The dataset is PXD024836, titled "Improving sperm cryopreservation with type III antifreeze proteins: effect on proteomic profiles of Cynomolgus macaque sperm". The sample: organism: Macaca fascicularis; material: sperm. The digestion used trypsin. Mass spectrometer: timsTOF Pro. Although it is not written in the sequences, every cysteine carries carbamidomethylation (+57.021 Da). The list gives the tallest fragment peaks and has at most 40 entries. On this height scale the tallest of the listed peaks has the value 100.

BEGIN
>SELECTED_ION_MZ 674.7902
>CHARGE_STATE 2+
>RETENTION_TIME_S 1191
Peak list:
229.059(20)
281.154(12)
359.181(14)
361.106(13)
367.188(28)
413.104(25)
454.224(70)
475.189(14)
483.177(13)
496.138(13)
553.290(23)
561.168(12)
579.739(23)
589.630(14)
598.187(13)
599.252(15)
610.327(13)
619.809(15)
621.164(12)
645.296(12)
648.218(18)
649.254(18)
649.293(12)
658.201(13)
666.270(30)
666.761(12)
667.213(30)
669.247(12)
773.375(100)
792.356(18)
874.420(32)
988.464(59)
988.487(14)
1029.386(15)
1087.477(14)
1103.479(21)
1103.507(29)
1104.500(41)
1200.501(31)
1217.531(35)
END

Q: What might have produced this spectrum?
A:
* MNDNTGYVSGYK, very strong

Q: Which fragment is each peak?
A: b2-NH3 229.059 | y4 454.224 | y5 553.290 | precursor-NH3(2+) 666.270 | y7 773.375 | y8 874.420 | y9 988.464 | y10 1103.479 | y11-NH3 1200.501 | y11 1217.531

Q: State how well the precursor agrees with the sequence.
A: We calculate m/z 674.7955, so the error is -7.9 ppm.

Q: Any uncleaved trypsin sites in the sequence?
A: No, none.

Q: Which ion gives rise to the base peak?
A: At m/z 773.375 the ion is y7, which denotes the last 7 residues (GYVSGYK), charge 1+.